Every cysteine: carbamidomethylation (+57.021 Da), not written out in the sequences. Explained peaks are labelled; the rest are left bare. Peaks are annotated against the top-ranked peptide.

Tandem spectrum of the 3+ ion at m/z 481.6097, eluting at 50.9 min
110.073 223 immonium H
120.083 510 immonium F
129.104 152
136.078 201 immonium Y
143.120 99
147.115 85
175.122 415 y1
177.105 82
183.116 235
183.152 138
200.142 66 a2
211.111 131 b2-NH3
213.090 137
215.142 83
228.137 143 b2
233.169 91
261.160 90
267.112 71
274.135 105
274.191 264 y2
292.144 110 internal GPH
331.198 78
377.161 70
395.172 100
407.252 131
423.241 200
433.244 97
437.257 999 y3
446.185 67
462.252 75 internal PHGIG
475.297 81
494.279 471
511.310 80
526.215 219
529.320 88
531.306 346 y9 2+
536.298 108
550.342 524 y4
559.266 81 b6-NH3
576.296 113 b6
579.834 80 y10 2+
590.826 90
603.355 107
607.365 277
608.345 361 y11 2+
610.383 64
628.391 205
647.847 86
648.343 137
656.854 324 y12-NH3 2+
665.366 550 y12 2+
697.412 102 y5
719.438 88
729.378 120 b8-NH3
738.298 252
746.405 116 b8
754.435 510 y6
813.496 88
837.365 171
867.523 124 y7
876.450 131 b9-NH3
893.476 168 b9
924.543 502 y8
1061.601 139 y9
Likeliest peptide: LNGPHGIGFLYVR
Reliability: 99%
Modifications: none
Elemental formula: C68H103N19O16
Precursor error: +16.8 ppm
Explained intensity: 61%
Measured neutral mass: 1441.807 Da
Stretches of unproven order: none

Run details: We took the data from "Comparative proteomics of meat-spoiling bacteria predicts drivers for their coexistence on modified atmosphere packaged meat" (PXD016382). The sample: material: bacterial cells; medium: meat simulation medium; time: exponential growth phase. The peptides result from digestion with trypsin. Fragmentation was carried out by HCD, with Q Exactive HF-X as the instrument.